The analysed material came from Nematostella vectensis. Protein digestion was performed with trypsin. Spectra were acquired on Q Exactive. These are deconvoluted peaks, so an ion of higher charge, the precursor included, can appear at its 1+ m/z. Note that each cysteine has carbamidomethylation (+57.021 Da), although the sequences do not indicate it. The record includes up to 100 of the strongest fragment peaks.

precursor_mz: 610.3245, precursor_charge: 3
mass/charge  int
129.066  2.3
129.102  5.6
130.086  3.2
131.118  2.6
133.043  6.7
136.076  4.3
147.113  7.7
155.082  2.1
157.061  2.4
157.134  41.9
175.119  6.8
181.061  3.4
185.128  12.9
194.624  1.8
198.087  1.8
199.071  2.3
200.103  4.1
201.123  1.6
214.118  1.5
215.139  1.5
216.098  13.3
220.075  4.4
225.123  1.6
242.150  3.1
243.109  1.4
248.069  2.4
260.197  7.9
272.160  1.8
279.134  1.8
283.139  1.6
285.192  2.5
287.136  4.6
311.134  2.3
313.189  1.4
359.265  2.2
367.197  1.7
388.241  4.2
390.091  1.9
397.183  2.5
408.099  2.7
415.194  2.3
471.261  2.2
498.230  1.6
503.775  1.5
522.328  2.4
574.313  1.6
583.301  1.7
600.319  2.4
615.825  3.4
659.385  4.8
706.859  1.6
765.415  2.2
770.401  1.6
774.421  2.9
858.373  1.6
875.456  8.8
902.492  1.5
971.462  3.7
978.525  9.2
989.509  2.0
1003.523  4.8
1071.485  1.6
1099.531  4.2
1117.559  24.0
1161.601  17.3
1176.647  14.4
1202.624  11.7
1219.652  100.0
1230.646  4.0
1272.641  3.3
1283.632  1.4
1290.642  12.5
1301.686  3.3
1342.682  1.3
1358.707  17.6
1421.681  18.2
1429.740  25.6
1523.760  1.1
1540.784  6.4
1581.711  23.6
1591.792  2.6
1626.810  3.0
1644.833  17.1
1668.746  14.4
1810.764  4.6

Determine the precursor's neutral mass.
The calculation (m/z − 1.00728) × 3 returns 1827.952 Da.

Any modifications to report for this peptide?
No modification to report.

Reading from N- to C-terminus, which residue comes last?
Lysine, symbol K.

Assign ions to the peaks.
| m/z | ion |
|---|---|
| 129.102 | y1-H2O |
| 130.086 | y1-NH3 |
| 136.076 | imm(Y) |
| 147.113 | y1 |
| 157.134 | a2 |
| 185.128 | b2 |
| 200.103 | internal AGA |
| 242.150 | internal GAI |
| 260.197 | y2 |
| 272.160 | b3 |
| 287.136 | internal SQA |
| 313.189 | internal AGAI |
| 359.265 | y3 |
| 471.261 | b5 |
| 522.328 | y4 |
| 615.825 | y10++ |
| 659.385 | y5 |
| 706.859 | y13-NH3++ |
| 770.401 | y14-H2O++ |
| 774.421 | y6 |
| 875.456 | y7 |
| 1003.523 | y8 |
| 1117.559 | y9 |
| 1230.646 | y10 |
| 1301.686 | y11 |
| 1358.707 | y12 |
| 1429.740 | y13 |
| 1540.784 | y14-NH3 |
| 1626.810 | y15-H2O |
| 1644.833 | y15 |

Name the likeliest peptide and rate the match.
AISQAGAINQTDHYVLK
Assignment confidence: 99%

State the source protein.
FGGY carbohydrate kinase domain-containing protein (NEMVEDRAFT_v1g199753, A7RNK8), residues 113 to 129.